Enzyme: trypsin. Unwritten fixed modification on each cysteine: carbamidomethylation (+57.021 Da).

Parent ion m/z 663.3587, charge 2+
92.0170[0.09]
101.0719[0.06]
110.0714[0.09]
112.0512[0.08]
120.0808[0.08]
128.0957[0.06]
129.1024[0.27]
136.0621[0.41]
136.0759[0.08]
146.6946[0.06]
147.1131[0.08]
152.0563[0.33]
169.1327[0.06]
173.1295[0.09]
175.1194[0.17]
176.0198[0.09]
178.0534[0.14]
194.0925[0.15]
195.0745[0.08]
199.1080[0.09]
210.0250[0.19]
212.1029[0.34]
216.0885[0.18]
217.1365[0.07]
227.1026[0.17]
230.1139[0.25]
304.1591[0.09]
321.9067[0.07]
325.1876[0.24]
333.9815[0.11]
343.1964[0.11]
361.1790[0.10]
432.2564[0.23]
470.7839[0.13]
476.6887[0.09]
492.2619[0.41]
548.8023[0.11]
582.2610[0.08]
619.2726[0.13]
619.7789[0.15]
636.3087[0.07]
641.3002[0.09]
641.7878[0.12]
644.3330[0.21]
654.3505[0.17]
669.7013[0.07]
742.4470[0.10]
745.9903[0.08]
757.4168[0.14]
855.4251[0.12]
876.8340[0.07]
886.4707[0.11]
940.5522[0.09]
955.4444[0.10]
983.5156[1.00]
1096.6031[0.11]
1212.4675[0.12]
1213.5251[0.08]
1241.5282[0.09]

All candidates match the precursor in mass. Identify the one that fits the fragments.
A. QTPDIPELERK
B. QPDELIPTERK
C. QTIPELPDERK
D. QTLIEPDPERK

C, QTIPELPDERK. Totals of matched b and y ions: 5 for A, 2 for B, 11 for C and 9 for D.

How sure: 99%
Explained peaks: 101.07 = a(1) | 129.10 = y(1)-H2O | 147.11 = y(1) | 199.11 = internal PE-CO | 212.10 = b(2)-H2O | 227.10 = internal PE | 230.11 = b(2) | 325.19 = b(3)-H2O | 343.20 = b(3) | 432.26 = y(3) | 492.26 = y(8)++ | 548.80 = y(9)++ | 644.33 = y(5) | 654.35 = parent-H2O++ | 757.42 = y(6) | 886.47 = y(7) | 983.52 = y(8) | 1096.60 = y(9)